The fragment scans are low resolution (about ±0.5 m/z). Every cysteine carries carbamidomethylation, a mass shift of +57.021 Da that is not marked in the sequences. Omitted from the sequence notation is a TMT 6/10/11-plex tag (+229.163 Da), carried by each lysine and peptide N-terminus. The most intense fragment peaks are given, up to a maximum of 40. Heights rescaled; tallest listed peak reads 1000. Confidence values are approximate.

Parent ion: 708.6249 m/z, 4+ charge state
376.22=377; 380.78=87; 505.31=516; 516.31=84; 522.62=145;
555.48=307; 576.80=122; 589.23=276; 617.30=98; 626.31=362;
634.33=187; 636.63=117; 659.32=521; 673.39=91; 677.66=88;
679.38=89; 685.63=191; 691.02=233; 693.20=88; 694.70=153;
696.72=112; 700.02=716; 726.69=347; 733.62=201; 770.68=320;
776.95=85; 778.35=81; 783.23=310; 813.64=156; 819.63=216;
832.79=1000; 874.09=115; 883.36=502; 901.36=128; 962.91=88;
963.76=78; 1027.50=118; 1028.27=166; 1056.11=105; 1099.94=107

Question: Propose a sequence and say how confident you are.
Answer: TVFDELCKLVTCEGSEEK
Chance of being right: 99%

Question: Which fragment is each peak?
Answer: 832.79 (b10++), 505.31 (y2+), 883.36 (b11++), 376.22 (y1+), 726.69 (b8++), 783.23 (b9++), 691.02 (y10++), 634.33 (y3+ or y9++), 1027.50 (b13++), 874.09 (b11-H2O++), 1099.94 (b15++), 1056.11 (b14++), 617.30 (y3-NH3+), 962.91 (b12++), 778.35 (y5+)

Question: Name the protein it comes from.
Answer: Signal recognition particle subunit SRP54 (SRP54, P20424), residues 83 to 100.

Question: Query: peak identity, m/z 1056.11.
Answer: The annotation at m/z 1056.11 is b14++, which stands for the first 14 residues (TVFDELCKLVTCEG), charge 2+.

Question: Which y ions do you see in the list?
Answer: y1, y2, y5 and y10.